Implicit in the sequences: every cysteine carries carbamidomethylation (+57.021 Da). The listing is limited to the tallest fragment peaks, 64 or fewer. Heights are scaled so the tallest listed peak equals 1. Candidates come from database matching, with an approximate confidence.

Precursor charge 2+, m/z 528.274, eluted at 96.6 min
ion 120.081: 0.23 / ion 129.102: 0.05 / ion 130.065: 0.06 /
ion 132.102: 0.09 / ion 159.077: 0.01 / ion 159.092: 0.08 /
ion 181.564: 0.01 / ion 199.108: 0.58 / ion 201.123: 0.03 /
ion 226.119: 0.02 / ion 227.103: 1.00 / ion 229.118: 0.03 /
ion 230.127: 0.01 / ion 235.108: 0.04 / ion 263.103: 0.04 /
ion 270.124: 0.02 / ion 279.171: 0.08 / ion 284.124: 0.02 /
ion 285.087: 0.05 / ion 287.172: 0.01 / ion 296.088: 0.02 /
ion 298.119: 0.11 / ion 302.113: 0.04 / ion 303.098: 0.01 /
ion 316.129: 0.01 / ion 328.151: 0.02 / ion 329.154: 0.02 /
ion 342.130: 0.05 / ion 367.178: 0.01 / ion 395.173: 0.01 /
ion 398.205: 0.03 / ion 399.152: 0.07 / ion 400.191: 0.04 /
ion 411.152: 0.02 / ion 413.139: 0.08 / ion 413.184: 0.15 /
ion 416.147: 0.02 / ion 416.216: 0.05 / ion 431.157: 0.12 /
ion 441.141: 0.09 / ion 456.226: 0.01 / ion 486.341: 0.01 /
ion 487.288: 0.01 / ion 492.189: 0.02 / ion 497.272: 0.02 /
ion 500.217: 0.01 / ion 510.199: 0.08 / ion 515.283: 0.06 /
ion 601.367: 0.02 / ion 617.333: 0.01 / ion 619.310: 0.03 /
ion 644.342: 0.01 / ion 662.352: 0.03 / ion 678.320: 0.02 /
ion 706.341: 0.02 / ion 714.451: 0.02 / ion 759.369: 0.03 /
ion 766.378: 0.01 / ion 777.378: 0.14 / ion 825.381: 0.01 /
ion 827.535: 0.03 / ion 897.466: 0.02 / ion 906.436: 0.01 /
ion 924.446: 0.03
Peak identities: 132.10 y1 | 279.17 y2 | 897.47 y7 | 159.08 b2 | 287.17 b3 | 416.22 b4 | 515.28 b5 | 662.35 b6 | 777.38 b7 | 924.45 b8 | 398.21 b4-H2O | 497.27 b5-H2O | 644.34 b6-H2O | 759.37 b7-H2O | 906.44 b8-H2O | 487.29 a5 | 120.08 imm. F
Proposed peptide: ASKEVFDFL (confident, 99%)
Modified residues: none; Theoretical neutral mass: 1054.5335 Da; Explained intensity: 21%; Neutral mass: 1054.533 Da; Order not shown by the fragments: A1-S2

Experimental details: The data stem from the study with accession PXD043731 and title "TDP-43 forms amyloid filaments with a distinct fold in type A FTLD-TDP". In terms of species, the sample is from Homo sapiens. Digestion protease: chymotrypsin. Measured on Orbitrap Eclipse (HCD).